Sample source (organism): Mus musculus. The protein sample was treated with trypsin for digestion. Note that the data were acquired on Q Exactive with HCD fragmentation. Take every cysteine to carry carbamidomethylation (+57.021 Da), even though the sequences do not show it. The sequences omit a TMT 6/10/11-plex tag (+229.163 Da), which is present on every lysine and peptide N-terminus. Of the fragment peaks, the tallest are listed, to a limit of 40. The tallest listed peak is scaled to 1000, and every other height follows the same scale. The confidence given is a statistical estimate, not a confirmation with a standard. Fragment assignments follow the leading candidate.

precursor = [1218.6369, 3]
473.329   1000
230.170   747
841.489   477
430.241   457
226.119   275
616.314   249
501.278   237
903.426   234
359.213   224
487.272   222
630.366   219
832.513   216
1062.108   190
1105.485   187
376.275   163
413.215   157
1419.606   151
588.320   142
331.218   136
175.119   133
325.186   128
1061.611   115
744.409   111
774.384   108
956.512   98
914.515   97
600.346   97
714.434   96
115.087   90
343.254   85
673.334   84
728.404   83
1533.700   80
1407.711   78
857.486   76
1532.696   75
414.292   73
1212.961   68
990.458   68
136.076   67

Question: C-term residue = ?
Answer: That is arginine (R).

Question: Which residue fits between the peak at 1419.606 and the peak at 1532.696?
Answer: A difference of 113.090 is observed; it matches leucine or isoleucine (L/I), residue mass 113.084.

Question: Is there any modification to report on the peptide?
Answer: No, none to report.

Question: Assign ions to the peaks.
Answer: 175.119 y1 +R, 430.241 y4 +PGT, 501.278 y5 +A, 600.346 y6 +V, 728.404 y7 +Q, 841.489 y8 +L, 956.512 y9 +D, 1061.611 y17^2, 359.213 b1 +E, 487.272 b2 +Q, 616.314 b3 +E, 673.334 b4 +G, 774.384 b5 +T, 903.426 b6 +E, 990.458 b7 +S, 1105.485 b8 +D, 1419.606 b11 +EGQ, 1532.696 b12 +L, 413.215 y4-17, 331.218 a1, 588.320 a3, 1212.961 prec-17^3, 226.119 internal PQ, 325.186 internal PQV, 714.434 internal KDLQ, 230.170 cleaved tag, 1062.108 y17^2 isotope, 1533.700 b12 isotope

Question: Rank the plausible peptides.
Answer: EQEGTESDEGQLPQVLEELKDLQVAPGTR (0.99)

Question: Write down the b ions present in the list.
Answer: b1, b2, b3, b4, b5, b6, b7, b8, b11 and b12.

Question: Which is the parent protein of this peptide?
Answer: Obscurin (Obscn, A2AAJ9), residues 6197 to 6225.

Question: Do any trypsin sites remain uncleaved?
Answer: It contains 1, located after K20.